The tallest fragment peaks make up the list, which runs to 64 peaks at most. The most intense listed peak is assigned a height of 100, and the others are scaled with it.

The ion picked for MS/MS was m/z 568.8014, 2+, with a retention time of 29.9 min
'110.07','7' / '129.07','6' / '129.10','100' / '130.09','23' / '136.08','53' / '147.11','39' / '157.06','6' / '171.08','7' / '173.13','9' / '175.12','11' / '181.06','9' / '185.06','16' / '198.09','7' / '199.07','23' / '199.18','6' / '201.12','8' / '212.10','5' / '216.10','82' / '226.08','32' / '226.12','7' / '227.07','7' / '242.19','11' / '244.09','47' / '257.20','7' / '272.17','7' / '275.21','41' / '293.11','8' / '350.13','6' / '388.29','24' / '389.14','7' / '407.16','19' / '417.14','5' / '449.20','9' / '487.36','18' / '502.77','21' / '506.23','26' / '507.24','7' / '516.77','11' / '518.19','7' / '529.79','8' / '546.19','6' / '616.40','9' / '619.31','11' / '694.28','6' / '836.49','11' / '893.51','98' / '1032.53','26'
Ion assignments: {"129.10": "y1-H2O", "130.09": "y1-NH3", "136.08": "imm(Y)", "147.11": "y1", "216.10": "a2", "226.08": "b2-H2O", "227.07": "b2-NH3", "242.19": "internal IK", "244.09": "b2", "257.20": "y2-H2O", "275.21": "y2", "293.11": "internal YE", "350.13": "internal GYE", "388.29": "y3", "407.16": "internal EGGY", "449.20": "internal GYEV", "487.36": "y4", "502.77": "y9-H2O²⁺", "616.40": "y5", "836.49": "y7", "893.51": "y8"}
Peptide: NEGGYEVIKK
Estimated probability: 99%
Modified residues: none | Molecular formula: C50H81N13O17 | Error: +0.8 ppm | Backbone bonds with an ion: 7 of 9 | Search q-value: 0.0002 | Species: Solanum lycopersicum | Observed mass: 1135.588 Da

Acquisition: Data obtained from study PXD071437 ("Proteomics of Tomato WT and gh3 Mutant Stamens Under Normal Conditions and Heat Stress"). Species: Solanum lycopersicum. Protein digestion was performed with trypsin. Analysis was carried out on Q Exactive.